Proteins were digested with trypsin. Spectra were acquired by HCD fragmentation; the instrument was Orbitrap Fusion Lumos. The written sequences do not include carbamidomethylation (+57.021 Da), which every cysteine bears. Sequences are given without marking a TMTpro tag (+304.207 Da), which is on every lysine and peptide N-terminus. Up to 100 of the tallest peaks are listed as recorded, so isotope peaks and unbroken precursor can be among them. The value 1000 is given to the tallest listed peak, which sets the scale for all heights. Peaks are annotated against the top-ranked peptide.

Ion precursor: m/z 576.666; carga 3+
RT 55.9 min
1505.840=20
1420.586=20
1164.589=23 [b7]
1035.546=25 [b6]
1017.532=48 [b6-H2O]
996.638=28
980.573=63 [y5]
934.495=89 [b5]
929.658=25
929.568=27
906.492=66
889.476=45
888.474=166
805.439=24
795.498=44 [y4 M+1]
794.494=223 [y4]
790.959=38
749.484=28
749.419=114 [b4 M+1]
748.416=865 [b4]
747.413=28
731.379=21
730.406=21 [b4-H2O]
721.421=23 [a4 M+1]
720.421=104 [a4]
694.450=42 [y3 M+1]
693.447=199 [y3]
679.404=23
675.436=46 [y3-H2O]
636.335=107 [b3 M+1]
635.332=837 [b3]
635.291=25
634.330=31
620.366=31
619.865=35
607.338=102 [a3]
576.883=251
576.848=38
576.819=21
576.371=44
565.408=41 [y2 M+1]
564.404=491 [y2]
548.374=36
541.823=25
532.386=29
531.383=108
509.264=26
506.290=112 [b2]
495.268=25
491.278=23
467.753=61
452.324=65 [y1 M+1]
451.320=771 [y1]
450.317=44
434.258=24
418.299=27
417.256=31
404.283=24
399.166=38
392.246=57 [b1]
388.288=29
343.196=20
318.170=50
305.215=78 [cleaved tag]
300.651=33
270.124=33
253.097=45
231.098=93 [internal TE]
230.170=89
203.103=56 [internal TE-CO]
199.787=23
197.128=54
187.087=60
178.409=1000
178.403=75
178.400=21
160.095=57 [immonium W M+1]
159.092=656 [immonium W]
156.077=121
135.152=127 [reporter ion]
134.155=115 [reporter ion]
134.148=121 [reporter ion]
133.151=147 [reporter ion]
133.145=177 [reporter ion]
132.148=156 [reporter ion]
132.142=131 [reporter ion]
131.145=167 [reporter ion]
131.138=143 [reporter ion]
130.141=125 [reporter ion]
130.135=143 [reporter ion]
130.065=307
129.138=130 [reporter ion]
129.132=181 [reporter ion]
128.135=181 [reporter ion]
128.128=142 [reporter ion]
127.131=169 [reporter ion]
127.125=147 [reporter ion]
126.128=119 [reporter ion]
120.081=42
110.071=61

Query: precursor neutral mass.
1726.976 Da, i.e. (m/z − 1.00728) × 3.

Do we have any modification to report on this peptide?
No modifications to list.

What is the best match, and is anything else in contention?
SNELWTEIK, very high

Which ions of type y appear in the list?
y1, y2, y3, y4 and y5.